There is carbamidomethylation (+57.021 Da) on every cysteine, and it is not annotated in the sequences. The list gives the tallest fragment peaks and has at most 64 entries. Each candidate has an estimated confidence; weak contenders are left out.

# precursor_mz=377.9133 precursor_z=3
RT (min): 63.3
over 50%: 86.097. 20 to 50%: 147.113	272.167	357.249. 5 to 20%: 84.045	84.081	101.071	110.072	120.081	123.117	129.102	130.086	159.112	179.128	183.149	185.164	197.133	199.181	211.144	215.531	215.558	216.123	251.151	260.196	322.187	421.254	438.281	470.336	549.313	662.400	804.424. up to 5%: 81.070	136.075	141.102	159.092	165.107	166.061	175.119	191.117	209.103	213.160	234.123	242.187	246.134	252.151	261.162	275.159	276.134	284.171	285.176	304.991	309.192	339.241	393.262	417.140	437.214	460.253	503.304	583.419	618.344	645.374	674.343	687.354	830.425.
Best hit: IHAVQILPLK
P(correct): 99%
Other candidates: n/a
Modifications: none
Formula: C54H94N14O12
Precursor error: +0.4 ppm
Bond coverage: 8 of 9
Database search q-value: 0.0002
Explained peaks: imm Q-NH3 = 84.045; imm K-NH3 = 84.081; imm L/I = 86.097; imm Q = 101.071; imm H = 110.072; y1-H2O = 129.102; y1-NH3 = 130.086; y1 = 147.113; y3++ = 179.128; int LP-CO = 183.149; int HA = 209.103; int LP = 211.144; y2-H2O = 242.187; b2 = 251.151; y2 = 260.196; b5++ = 275.159; b3 = 322.187; y3-H2O = 339.241; y3 = 357.249; a4 = 393.262; b4 = 421.254; y4 = 470.336; b5 = 549.313; y5 = 583.419; b6-NH3 = 645.374; b6 = 662.400

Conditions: The enzyme used for digestion was trypsin. Run on Q Exactive HF-X, fragmented with HCD.